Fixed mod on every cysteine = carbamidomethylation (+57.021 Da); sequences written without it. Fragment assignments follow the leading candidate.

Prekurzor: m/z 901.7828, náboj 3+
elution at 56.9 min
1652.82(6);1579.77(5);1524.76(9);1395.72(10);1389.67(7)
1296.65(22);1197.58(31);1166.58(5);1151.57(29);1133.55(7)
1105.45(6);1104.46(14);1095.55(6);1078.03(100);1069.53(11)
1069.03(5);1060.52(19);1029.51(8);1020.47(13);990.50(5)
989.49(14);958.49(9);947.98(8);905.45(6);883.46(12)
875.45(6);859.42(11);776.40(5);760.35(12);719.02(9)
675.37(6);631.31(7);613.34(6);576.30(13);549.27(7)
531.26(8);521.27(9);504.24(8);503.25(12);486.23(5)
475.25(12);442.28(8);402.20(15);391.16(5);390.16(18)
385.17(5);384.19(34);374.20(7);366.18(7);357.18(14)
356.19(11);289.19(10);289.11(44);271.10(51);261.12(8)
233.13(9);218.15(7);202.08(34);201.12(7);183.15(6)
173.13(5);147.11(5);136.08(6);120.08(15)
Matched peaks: 147.11 -> y1 +K; 218.15 -> y2 +A; 289.19 -> y3 +A; 475.25 -> y5 +GE; 576.30 -> y6 +T; 675.37 -> y7 +V; 875.45 -> y9 +AE; 989.49 -> y10 +N; 1060.52 -> y11 +A; 1197.58 -> y12 +H; 1296.65 -> y13 +V; 1395.72 -> y14 +V; 1524.76 -> y15 +E; 1652.82 -> y16 +Q; 883.46 -> y17²⁺ +L; 947.98 -> y18²⁺ +E; 1029.51 -> y19²⁺ +Y; 1078.03 -> y20²⁺ +P; 1151.57 -> y21²⁺ +F; 202.08 -> b2 +SN; 289.11 -> b3 +S; 402.20 -> b4 +L; 549.27 -> b5 +F; 201.12 -> y2-NH3; 1069.03 -> y20-H2O²⁺; 1069.53 -> y20-NH3²⁺; 271.10 -> b3-H2O; 384.19 -> b4-H2O; 385.17 -> b4-NH3; 531.26 -> b5-H2O; 1389.67 -> b12-H2O; 261.12 -> a3; 374.20 -> a4; 521.27 -> a5; 357.18 -> internal QEV; 390.16 -> internal PYE; 503.25 -> internal PYEL; 631.31 -> internal PYELQ; 760.35 -> internal PYELQE; 120.08 -> imm(F); 136.08 -> imm(Y)
Assignment: SNSLFPYELQEVVHANAEVTGEAAK
Estimated confidence: very high, 99%
Molecular formula: C119H183N31O41
Monoisotopic mass: 2702.3188 Da
Mass error: +2.9 ppm
Explained intensity: 80%
Measured neutral mass: 2702.327 Da
Stretches of unproven order: S1-N2, A17-E18, G21-E22

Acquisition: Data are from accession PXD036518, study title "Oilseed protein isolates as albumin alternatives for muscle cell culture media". Conditions of this sample: organism: Brassica napus; material: rapeseed protein isolate; extract: alkaline extraction, acid precipitation, soluble at pH 7.2, ultrafiltration 3 kDa. Peptides were generated by digestion with trypsin. The instrument in this experiment was Orbitrap Exploris 480; ions were fragmented by HCD.